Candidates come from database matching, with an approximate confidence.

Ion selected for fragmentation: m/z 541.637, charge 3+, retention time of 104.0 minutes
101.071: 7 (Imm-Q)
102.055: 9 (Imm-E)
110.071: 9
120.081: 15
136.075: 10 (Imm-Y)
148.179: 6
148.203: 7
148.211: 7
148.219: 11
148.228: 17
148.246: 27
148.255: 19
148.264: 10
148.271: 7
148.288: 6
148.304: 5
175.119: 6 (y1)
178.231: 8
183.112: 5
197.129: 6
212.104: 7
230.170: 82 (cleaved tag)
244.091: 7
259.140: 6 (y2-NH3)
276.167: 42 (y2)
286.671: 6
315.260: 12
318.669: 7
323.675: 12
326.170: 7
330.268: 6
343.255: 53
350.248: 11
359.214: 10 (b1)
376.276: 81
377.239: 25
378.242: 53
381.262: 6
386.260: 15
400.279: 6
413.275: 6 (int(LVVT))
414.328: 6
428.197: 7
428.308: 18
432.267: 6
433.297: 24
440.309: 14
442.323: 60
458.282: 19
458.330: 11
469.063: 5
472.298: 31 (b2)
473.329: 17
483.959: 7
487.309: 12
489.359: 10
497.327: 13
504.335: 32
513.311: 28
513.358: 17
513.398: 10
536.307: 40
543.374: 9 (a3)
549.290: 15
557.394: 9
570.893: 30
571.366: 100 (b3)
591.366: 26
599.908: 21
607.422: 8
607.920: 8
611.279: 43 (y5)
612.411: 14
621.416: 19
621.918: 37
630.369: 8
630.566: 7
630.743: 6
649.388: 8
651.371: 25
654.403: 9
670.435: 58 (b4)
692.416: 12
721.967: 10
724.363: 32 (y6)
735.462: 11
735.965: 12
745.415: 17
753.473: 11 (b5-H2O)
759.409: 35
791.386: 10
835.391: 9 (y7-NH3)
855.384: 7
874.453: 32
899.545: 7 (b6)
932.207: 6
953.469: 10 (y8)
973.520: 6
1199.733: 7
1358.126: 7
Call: (+229.16)-ELVVTQLGYDTR, probability 99%
Formula: C69[13C]4H120N17[15N]O23
Monoisotopic mass: 1621.8878 Da
Intensity explained: 28%
Backbone bonds with an ion: 8 of 11
Protein: ATP-dependent 6-phosphofructokinase (PFKP, A0ABI7YTJ9)
Protein's organism: Felis catus

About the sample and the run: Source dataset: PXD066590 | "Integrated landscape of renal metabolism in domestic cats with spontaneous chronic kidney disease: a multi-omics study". The sample is from Felis catus. Sample details: material: kidney medulla. The digest was prepared with trypsin. These spectra were measured on Orbitrap Fusion Lumos.